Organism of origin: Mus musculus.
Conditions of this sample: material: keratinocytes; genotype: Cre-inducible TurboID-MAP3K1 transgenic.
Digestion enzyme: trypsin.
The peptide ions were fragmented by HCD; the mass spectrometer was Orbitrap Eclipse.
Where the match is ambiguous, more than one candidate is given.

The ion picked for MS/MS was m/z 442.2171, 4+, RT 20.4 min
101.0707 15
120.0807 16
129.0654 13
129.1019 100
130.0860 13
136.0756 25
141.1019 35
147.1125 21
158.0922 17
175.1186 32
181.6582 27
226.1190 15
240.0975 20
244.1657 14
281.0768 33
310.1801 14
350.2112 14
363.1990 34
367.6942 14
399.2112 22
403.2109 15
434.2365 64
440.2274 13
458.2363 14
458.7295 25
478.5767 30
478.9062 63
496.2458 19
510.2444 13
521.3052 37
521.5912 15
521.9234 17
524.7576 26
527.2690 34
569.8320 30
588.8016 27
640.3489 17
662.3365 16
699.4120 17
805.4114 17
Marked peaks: 101.0707 (imm. Q); 120.0807 (imm. F); 158.0922 (a2); 175.1186 (y1); 310.1801 (y5^2+); 363.1990 (y3); 367.6942 (y6^2+); 403.2109 (y7^2+); 434.2365 (y4); 458.2363 (y8-H2O^2+); 458.7295 (y8-NH3^2+); 524.7576 (y9^2+); 588.8016 (y10^2+); 662.3365 (y11^2+); 805.4114 (y7)
Ranking:
1) NAEQFKDQADK(cam)ASTR, favoured
2) NAEQFKDQAD(cam)KASTR, outside chance
Protein: Myosin-9 (Myh9, Q8VDD5)
Residues: 1857-1871
Neutral mass: 1764.839 Da